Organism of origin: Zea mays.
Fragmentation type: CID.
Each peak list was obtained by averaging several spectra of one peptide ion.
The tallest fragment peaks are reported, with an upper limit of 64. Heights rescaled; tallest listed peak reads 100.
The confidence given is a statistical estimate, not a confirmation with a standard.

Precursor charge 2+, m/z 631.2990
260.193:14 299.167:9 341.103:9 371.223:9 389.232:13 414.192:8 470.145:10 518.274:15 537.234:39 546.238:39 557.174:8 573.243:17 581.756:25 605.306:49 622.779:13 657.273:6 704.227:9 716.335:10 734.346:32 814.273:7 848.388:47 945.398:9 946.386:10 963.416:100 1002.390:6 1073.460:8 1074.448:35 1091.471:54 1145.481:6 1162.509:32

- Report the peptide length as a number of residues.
  11 residues long.

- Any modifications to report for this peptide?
  No modification to report.

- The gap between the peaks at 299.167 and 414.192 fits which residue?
  Gap: 115.025 | Match: aspartate (D) | Residue mass: 115.027

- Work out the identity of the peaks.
  y2 at 260.193, y3 at 389.232, y4 at 518.274, y5 at 605.306, y6 at 734.346, y7 at 848.388, y8 at 963.416, y9 at 1091.471, y9^2+ at 546.238, y10 at 1162.509, y10^2+ at 581.756, b3 at 299.167, b4 at 414.192, b6 at 657.273, b9 at 1002.390, y3-H2O at 371.223, y6-H2O at 716.335, y8-H2O at 945.398, y8-NH3 at 946.386, y9-H2O at 1073.460, y9-NH3 at 1074.448, y9-H2O^2+ at 537.234, y10-NH3 at 1145.481, y10-NH3^2+ at 573.243, precursor-NH3^2+ at 622.779

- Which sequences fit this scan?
  VAQDNESEELK (near certain, 99%)

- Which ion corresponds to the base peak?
  m/z 963.416 represents y8, namely the last 8 residues (DNESEELK), charge 1+.

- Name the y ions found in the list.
  y2, y3, y4, y5, y6, y7, y8, y9 and y10.

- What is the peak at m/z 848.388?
  Peak m/z 848.388 -> y7: the last 7 residues (NESEELK), charge 1+.

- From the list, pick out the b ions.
  b3, b4, b6 and b9.